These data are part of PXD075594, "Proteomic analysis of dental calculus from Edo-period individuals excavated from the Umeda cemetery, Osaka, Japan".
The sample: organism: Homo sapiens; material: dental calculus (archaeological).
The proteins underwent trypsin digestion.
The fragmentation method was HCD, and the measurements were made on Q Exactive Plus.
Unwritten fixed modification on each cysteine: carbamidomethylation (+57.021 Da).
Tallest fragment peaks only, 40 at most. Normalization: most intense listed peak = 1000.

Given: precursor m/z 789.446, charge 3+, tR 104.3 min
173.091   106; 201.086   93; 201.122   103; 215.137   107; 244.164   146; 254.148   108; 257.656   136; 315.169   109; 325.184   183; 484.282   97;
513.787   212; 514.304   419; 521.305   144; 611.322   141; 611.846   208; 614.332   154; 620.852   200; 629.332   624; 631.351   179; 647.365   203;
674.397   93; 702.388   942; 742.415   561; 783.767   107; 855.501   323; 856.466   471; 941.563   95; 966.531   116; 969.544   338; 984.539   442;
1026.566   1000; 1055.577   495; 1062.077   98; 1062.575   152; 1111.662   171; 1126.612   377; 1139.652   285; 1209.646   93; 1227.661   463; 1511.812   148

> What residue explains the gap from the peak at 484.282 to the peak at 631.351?
Here the gap is 147.069, a match for phenylalanine (F) with its residue mass of 147.068.

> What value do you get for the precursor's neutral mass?
2365.316 Da, i.e. (m/z − 1.00728) × 3.

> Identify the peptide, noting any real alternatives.
1) RVVEFAPGLGITAAEILDRNPK [very high]

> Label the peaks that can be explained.
1026.566	b10
702.388	b6
629.332	y5
742.415	y6
1055.577	y9
856.466	b8
1227.661	y11
984.539	y8
514.304	y4
1126.612	y10
969.544	b9
855.501	y7
1139.652	b11
513.787	b10²⁺
611.846	b12-H2O²⁺
647.365	b13-H2O²⁺
620.852	b12²⁺
325.184	int. PGLG
631.351	b5
614.332	y11²⁺
1062.575	b20²⁺ iso1
1511.812	b15
244.164	y2
611.322	y5-H2O
257.656	y4²⁺
966.531	y8-H2O
315.169	y5²⁺
215.137	int. IT
783.767	prec-NH3³⁺
173.091	int. TA
1062.077	b20²⁺
484.282	b4
201.086	int. AE
674.397	a6
1209.646	y11-H2O

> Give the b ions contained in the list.
b4, b5, b6, b8, b9, b10, b11, b12, b15 and b20.

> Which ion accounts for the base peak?
m/z 1026.566 corresponds to b10, i.e. the first 10 residues (RVVEFAPGLG), charge 1+.